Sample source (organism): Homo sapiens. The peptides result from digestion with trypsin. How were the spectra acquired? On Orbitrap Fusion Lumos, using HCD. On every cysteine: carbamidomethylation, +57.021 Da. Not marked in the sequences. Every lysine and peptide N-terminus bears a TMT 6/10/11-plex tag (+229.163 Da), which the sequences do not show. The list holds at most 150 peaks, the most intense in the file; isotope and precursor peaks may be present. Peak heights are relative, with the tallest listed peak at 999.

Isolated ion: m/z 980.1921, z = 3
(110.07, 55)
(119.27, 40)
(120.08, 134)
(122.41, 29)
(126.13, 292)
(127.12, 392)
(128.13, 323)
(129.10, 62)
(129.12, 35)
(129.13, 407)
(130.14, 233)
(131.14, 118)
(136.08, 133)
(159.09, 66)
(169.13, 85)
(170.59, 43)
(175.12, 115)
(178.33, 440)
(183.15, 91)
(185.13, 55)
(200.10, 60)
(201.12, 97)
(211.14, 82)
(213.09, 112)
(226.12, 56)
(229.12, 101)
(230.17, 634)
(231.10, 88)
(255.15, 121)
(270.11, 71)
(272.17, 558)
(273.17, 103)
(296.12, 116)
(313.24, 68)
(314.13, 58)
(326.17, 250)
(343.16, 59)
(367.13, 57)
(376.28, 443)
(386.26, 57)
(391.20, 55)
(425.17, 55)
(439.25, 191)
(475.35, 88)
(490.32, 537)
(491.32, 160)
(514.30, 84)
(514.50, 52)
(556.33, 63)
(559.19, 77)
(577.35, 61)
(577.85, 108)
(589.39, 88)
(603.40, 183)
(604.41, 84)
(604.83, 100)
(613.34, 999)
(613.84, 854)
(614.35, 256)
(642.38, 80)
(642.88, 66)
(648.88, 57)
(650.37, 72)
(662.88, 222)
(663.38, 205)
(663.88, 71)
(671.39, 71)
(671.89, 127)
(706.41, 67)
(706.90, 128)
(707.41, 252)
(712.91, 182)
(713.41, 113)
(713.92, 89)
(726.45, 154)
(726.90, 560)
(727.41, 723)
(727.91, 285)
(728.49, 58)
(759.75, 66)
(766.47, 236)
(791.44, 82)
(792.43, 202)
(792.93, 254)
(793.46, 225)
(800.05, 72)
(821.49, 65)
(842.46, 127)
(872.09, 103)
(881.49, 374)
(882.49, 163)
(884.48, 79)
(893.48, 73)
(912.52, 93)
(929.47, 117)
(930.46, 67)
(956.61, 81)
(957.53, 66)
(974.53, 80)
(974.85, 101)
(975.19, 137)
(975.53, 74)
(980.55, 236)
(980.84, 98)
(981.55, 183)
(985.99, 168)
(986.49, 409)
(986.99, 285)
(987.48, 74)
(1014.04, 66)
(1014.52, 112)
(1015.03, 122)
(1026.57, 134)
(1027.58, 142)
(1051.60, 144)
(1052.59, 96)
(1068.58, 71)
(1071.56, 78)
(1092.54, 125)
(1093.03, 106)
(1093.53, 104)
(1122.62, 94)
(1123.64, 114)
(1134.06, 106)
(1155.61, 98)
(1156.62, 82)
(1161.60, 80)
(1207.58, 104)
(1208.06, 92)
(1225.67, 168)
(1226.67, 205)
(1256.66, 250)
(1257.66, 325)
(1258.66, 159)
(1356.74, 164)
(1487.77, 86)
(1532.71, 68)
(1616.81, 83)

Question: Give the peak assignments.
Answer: 175.12 y1 +R; 272.17 y2 +P; 514.30 y4 +LE; 726.45 y6 +LV; 912.52 y7 +W; 1026.57 y8 +N; 1155.61 y9 +E; 1256.66 y10 +T; 1225.67 b9; 613.34 b9^2+; 662.88 b10^2+ +V; 726.90 b11^2+ +Q; 792.43 b12^2+ +M; 1014.04 b16^2+; 255.15 y2-17; 604.83 b9-17^2+; 343.16 int. QDV; 439.25 int. VLEP; 159.09 imm W; 230.17 whole tag; 126.13 reporter ion; 127.12 reporter ion; 128.13 reporter ion; 129.13 reporter ion; 130.14 reporter ion; 131.14 reporter ion; 273.17 y2 13C; 613.84 b9^2+ 13C; 614.35 b9^2+ 13C2; 663.38 b10^2+ 13C; 663.88 b10^2+ 13C2; 727.41 b11^2+ 13C; 727.91 b11^2+ 13C2; 792.93 b12^2+ 13C; 1027.58 y8 13C; 1156.62 y9 13C; 1226.67 b9 13C; 1257.66 y10 13C; 1258.66 y10 13C2

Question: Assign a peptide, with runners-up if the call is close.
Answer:
#1 LREPLSGQDVQMVTENWLVLEPR, probability 0.99

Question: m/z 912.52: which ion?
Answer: mz=912.52; ion=y7; description=the last 7 residues (WLVLEPR), charge 1+